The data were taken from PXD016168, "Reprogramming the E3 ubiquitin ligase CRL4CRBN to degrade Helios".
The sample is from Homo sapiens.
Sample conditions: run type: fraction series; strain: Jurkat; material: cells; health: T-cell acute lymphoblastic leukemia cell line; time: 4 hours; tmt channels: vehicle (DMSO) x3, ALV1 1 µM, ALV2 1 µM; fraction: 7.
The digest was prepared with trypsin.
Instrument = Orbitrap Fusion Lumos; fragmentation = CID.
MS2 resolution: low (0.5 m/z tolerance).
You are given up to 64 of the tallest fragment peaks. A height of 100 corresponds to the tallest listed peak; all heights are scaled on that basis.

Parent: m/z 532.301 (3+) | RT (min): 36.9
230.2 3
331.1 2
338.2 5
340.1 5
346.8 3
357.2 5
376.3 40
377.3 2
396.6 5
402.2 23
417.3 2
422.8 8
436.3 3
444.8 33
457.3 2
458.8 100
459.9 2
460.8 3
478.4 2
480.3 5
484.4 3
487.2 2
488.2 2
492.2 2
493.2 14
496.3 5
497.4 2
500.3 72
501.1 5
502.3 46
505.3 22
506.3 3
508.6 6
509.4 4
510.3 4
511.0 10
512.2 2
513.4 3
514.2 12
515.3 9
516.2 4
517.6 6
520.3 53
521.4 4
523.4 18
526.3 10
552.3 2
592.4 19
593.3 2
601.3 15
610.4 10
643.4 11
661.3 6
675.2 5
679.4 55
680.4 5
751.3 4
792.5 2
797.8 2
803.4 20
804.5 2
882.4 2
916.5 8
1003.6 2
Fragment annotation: 376.3 = y1 +K(+229.16), 505.3 = y2 +E, 592.4 = y3 +S, 679.4 = y4 +S, 792.5 = y5 +I, 460.8 = y6 2+ +Q, 457.3 = b2 +(+229.16)-VQ, 803.4 = b5 +AM(+15.99)Q, 402.2 = b5 2+, 916.5 = b6 +I, 458.8 = b6 2+, 1003.6 = b7 +S, 502.3 = b7 2+, 610.4 = b9 2+ +SE, 510.3 = b3-H2O, 493.2 = b7-H2O 2+, 601.3 = b9-H2O 2+, 500.3 = a3, 377.3 = y1 isotope, 506.3 = y2 isotope, 593.3 = y3 isotope, 680.4 = y4 isotope, 804.5 = b5 isotope
Suggested sequence: (+229.16)-VQAM(+15.99)QISSEK(+229.16) - 0.99
Elemental formula: C62[13C]8H121N15[15N]2O22S
Bonds covered: 7 of 9
From protein: Protein CDV3 homolog (CDV3, Q9UKY7)
Organism: Homo sapiens